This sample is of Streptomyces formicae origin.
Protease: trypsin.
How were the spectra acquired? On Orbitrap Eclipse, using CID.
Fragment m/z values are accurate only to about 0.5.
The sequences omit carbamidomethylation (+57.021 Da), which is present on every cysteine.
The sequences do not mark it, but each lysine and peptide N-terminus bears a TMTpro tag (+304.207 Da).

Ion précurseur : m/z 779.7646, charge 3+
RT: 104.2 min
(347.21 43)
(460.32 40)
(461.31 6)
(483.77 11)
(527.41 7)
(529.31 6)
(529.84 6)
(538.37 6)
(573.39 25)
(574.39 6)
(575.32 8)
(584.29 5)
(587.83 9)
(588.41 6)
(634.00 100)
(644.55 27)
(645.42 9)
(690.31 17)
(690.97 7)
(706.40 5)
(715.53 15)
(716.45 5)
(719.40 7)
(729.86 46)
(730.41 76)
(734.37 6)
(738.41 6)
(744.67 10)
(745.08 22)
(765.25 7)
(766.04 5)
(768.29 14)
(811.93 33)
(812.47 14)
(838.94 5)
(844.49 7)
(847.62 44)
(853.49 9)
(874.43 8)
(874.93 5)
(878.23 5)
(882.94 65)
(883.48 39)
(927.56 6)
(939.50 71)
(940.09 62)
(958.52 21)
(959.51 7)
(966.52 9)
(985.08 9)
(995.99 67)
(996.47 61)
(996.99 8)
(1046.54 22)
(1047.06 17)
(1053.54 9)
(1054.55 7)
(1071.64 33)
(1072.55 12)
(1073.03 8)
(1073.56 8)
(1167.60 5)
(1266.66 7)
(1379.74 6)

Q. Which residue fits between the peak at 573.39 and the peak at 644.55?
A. The gap equals 71.16 and corresponds to alanine (A), which has a residue mass of 71.04.

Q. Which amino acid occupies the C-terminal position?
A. Arginine, i.e. R.

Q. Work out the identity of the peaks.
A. {"347.21": "y3 +TAR", "460.32": "y4 +L", "573.39": "y5 +L", "644.55": "y6 +A", "715.53": "y7 +A", "844.49": "y8 +E", "958.52": "y9 +N", "1071.64": "y10 +L", "738.41": "b5", "853.49": "b6 +D", "966.52": "b7 +L", "483.77": "b7²⁺", "1053.54": "b8 +S", "1167.60": "b9 +N", "1266.66": "b10 +V", "634.00": "b10²⁺", "1379.74": "b11 +L", "690.31": "b11²⁺", "811.93": "b13²⁺ +NE", "847.62": "b14²⁺ +A", "882.94": "b15²⁺ +A", "939.50": "b16²⁺ +L", "995.99": "b17²⁺ +L", "1046.54": "b18²⁺ +T", "1073.03": "b19-H2O²⁺", "461.31": "y4 M+1", "574.39": "y5 M+1", "645.42": "y6 M+1", "716.45": "y7 M+1", "959.51": "y9 M+1", "1054.55": "b8 M+1", "1072.55": "y10 M+1"}

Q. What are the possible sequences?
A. GFTGADLSNVLNEAALLTAR (prob. 99%)

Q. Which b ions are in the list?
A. b5, b6, b7, b8, b9, b10, b11, b13, b14, b15, b16, b17 and b18.

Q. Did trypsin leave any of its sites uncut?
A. Missed sites: 0.